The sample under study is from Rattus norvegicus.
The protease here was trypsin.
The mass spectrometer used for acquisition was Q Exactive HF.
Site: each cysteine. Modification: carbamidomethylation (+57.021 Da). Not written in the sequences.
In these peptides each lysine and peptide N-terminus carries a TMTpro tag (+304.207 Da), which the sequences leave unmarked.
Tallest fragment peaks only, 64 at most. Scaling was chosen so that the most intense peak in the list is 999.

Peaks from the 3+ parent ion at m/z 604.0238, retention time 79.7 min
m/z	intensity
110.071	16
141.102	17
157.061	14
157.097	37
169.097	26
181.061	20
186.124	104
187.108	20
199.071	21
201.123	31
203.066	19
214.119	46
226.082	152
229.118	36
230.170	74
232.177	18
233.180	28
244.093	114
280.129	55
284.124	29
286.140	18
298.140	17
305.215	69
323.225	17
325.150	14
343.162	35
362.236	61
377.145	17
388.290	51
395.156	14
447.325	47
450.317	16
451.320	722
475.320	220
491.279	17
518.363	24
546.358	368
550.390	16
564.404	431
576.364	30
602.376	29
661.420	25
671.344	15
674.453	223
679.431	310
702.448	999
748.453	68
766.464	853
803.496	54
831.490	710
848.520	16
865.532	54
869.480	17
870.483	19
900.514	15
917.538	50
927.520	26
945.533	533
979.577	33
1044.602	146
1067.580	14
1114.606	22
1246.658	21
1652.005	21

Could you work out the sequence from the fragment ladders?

The precursor m/z of 604.0238 at charge 3+ translates to a neutral mass of 1809.050 Da.

Series: y; read from: C-terminus; start: water plus a proton (19.018):
y1 451.320: +432.302 = K(+304.21)
y2 564.404: +113.084 = L/I
y3 679.431: +115.027 = D
y4 766.464: +87.033 = S
y5 865.532: +99.068 = V
y6 979.577: +114.045 = N
Remainder from the last y ion to MH+: 830.48 = residues not identified by this step

b series, N-terminal end first, starting from the mass of a proton (1.007):
b1 362.236: +361.229 = G with the terminal +304.21
b2 475.320: +113.084 = L/I
b3 546.358: +71.038 = A
b(n) 702.448: +156.090 = maybe R, or G + V; order not shown
b(n) 831.490: +129.042 = E
b(n) 945.533: +114.043 = N
b(n) 1044.602: +99.069 = V
b(n) 1246.658: +202.056 = maybe D + S; order not shown
Subtracting water and the last b ion from MH+: 545.39 = maybe K(+304.21) + L/I; order not shown

Putting the steps together: GLA{156.090}ENVSDLK. This is not a full sequence. L is written for L/I.

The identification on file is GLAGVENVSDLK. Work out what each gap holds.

GV weighs 156.090, for the gap of 156.090.
Calculated mass 1809.049 Da; observed 1809.050 Da.

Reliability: 0.99
Fragment assignments:
451.320  y1
564.404  y2
679.431  y3
766.464  y4
865.532  y5
979.577  y6
362.236  b1
475.320  b2
546.358  b3
702.448  b5
831.490  b6
945.533  b7
1044.602  b8
1246.658  b10
661.420  y3-H2O
748.453  y4-H2O
927.520  b7-H2O
1114.606  b9-NH3
447.325  a2
518.363  a3
674.453  a5
803.496  a6
917.538  a7
157.097  internal GV
169.097  internal VS-H2O
186.124  internal NV-CO
187.108  internal VS
201.123  internal VE-CO
203.066  internal SD
214.119  internal NV
226.082  internal EN-H2O
229.118  internal VE
244.093  internal EN
286.140  internal GVE
325.150  internal VEN-H2O
343.162  internal VEN
305.215  cleaved tag